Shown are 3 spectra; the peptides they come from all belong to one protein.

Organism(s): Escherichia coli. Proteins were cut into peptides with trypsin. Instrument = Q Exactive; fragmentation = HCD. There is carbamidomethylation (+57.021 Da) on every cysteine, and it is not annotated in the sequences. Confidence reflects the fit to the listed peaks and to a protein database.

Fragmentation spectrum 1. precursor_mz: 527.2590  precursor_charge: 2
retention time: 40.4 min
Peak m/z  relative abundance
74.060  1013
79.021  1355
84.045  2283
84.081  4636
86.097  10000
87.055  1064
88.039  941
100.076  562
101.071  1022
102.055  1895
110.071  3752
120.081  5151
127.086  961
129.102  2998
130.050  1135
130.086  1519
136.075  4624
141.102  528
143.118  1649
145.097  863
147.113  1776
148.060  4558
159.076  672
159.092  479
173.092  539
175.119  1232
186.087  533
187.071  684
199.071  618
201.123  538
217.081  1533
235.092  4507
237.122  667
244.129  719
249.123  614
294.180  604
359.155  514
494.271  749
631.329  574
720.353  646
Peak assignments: {"148.060": "y1 +E", "235.092": "y2 +S", "244.129": "b2 +KD", "359.155": "b3 +D", "720.353": "b6 +ITF", "130.050": "y1-H2O", "217.081": "y2-H2O", "249.123": "internal TF", "74.060": "imm. T", "84.045": "imm. E-H2O", "84.081": "imm. K-NH3", "86.097": "imm. L/I", "88.039": "imm. D", "102.055": "imm. E", "120.081": "imm. F"}
Assignment: KDDITFVSE (high, 99%)

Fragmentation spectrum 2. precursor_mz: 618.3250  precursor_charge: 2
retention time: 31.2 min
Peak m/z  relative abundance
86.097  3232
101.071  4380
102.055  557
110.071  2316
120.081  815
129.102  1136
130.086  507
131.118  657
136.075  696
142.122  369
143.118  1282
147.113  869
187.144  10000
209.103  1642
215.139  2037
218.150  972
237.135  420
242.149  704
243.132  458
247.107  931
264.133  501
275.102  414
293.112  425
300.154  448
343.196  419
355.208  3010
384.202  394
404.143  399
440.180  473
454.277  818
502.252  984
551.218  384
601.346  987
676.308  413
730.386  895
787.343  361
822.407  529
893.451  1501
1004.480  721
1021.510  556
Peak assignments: {"147.113": "y1 +K", "218.150": "y2 +A", "355.208": "y3 +H", "454.277": "y4 +V", "601.346": "y5 +F", "730.386": "y6 +E", "893.451": "y7 +Y", "1021.510": "y8 +Q", "215.139": "b2 +TL", "343.196": "b3 +Q", "129.102": "y1-H2O", "130.086": "y1-NH3", "1004.480": "y8-NH3", "502.252": "y8-H2O++", "187.144": "a2", "209.103": "internal HA", "237.135": "internal VH", "242.149": "internal LQ", "275.102": "internal YE-H2O", "293.112": "internal YE", "384.202": "internal FVH", "440.180": "internal YEF", "86.097": "imm. L/I", "101.071": "imm. Q", "102.055": "imm. E", "110.071": "imm. H", "120.081": "imm. F", "136.075": "imm. Y"}
Assignment: TLQYEFVHAK (high, 99%)

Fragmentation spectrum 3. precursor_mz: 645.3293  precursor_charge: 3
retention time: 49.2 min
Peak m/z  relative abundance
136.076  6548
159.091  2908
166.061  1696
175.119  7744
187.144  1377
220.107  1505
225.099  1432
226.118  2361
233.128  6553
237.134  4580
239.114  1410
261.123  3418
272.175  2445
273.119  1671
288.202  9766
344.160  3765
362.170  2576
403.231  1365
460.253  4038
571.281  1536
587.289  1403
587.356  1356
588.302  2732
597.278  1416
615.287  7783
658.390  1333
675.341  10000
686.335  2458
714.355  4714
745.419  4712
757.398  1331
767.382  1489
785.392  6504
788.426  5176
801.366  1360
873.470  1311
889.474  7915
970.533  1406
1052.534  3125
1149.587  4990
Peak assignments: {"175.119": "y1 +R", "403.231": "y3 +LD", "460.253": "y4 +G", "675.341": "y6 +SQ", "788.426": "y7 +L", "889.474": "y8 +T", "1052.534": "y9 +Y", "1149.587": "y10 +P", "237.134": "b2 +VH", "615.287": "b6", "714.355": "b7 +V", "785.392": "b8 +A", "273.119": "y2-NH3", "571.281": "y5-NH3", "597.278": "b6-H2O", "767.382": "b8-H2O", "587.289": "a6", "757.398": "a8", "225.099": "internal HS", "233.128": "internal PY-CO", "261.123": "internal PY", "344.160": "internal PYT-H2O", "362.170": "internal PYT", "136.076": "imm. Y"}
Assignment: VHSSGFVAPYTLSQGLDR (high, 99%)

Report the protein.
N-acetyl-alpha-D-glucosaminyl-diphospho-ditrans,octacis-undecaprenol 4-epimerase (gnu, Q8X7P7).

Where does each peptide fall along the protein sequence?
VHSSGFVAPYTLSQGLDR (295-312), TLQYEFVHAK (313-322), KDDITFVSE (323-331).

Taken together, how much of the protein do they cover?
The covered part amounts to 37 of 331 residues (11%).